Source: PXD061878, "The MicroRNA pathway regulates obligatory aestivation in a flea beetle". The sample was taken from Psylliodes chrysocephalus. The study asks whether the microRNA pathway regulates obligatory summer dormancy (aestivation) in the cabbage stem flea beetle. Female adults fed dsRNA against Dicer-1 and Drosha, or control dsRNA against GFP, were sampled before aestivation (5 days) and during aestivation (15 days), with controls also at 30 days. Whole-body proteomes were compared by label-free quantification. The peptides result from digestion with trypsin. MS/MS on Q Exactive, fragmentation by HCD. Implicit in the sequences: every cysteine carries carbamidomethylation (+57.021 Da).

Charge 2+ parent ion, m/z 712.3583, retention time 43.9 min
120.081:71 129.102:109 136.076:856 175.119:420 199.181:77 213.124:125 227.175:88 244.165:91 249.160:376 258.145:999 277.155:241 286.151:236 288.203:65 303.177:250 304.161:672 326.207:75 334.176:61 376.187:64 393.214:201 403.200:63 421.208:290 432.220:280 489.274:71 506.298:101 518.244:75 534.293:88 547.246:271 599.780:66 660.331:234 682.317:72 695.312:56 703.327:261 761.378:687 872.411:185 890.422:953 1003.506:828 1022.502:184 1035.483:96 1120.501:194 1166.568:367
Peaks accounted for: imm Y at 136.076; y(1)+ at 175.119; internal LY-CO at 249.160; b(3)+ at 258.145; internal LY at 277.155; y(2)-NH3+ at 286.151; y(2)+ at 303.177; internal GLY at 334.176; a(4)+ at 393.214; b(4)-H2O+ at 403.200; b(4)+ at 421.208; y(3)+ at 432.220; a(5)+ at 506.298; b(5)+ at 534.293; y(4)+ at 547.246; y(5)+ at 660.331; y(6)+ at 761.378; y(7)-H2O+ at 872.411; y(7)+ at 890.422; y(8)+ at 1003.506; y(9)+ at 1166.568
Peptide: SGLYLETLDEQR
Conf.: 99%
Close rivals: none in contention
Modifications: none; Theoretical neutral mass: 1422.6991 Da; Mass error: +2.1 ppm; Explained intensity: 76%; Bond coverage: 9 of 11; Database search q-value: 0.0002; Protein: Titin (PSYICH_LOCUS13344, A0A9P0D1M7); Location: 2034-2045; Organism: Psylliodes chrysocephalus; Measured neutral mass: 1422.702 Da